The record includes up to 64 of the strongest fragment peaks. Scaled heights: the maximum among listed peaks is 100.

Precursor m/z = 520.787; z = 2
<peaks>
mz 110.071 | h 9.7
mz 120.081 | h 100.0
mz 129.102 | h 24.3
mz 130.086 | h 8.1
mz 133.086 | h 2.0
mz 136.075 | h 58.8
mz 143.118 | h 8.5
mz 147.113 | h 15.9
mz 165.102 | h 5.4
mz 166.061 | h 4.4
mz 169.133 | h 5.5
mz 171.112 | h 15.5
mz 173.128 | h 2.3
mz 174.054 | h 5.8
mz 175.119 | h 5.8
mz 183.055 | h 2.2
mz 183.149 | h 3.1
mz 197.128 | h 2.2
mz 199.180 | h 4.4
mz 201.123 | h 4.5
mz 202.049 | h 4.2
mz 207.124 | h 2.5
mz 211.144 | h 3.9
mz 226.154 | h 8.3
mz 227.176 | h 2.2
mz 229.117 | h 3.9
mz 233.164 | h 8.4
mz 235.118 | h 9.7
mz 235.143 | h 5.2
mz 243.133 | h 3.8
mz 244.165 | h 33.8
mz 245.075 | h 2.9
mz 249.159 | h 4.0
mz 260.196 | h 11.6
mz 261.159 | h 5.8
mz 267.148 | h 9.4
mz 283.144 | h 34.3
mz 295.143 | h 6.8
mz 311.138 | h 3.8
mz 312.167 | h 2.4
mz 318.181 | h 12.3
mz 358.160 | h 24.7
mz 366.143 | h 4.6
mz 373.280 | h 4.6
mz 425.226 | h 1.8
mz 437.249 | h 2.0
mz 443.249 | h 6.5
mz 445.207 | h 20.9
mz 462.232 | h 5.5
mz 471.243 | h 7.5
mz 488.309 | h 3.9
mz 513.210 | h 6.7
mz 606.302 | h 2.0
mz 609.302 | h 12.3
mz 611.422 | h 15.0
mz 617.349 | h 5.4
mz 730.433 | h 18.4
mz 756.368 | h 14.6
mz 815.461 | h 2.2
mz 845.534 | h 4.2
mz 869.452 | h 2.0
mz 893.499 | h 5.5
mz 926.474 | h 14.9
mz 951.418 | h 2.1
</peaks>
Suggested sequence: FYLEDILK (confidence 0.99)
Mods: none
Formula: C51H77N9O14
Intensity explained: 53%
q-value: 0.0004
Precursor neutral mass: 1039.559 Da
Stretches of unproven order: none
Fragment annotation: 147.113 y1; 260.196 y2; 373.280 y3; 488.309 y4; 617.349 y5; 730.433 y6; 893.499 y7; 311.138 b2; 129.102 y1-H2O; 130.086 y1-NH3; 283.144 a2; 199.180 int(IL-CO); 201.123 int(DI-CO); 227.176 int(IL); 229.117 int(DI); 243.133 int(LE); 245.075 int(ED); 358.160 int(LED); 471.243 int(LEDI); 120.081 F immonium; 136.075 Y immonium

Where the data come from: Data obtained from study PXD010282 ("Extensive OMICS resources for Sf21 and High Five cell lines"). The study covers Spodoptera frugiperda and Trichoplusia ni. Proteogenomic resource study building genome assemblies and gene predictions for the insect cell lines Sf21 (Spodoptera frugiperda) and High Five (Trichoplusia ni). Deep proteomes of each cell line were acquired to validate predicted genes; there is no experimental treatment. Conditions of this sample: strain: Sf21; material: cells; extract: tryptic peptides, high pH reversed-phase prefractionated; method: MaxQuant Andromeda peak list, HCD FTMS. Proteins were cut into peptides with trypsin. Charge deconvolution was applied to those fragments whose charge was readable.